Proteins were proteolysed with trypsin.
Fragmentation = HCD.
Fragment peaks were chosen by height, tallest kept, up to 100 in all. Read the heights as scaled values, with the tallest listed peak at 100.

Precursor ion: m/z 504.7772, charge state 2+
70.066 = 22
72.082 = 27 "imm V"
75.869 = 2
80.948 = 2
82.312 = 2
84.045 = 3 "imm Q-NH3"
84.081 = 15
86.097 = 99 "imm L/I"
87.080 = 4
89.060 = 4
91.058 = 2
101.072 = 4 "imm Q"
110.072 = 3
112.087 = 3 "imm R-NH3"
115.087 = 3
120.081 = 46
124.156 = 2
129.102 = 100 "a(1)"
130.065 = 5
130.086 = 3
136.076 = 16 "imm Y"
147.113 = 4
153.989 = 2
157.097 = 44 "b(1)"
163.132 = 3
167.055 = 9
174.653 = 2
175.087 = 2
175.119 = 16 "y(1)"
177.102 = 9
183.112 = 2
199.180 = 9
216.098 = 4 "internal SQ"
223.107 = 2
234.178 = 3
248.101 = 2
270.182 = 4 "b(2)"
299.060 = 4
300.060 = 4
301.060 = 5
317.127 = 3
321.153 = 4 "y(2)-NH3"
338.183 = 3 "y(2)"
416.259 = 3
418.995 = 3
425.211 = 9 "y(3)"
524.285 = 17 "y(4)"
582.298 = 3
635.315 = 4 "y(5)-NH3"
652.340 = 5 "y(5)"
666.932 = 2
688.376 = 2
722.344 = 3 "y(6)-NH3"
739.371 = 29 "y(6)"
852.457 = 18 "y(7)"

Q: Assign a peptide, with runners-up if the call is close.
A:
- [Carbamyl]-ILSQVSYR (firm, 99%)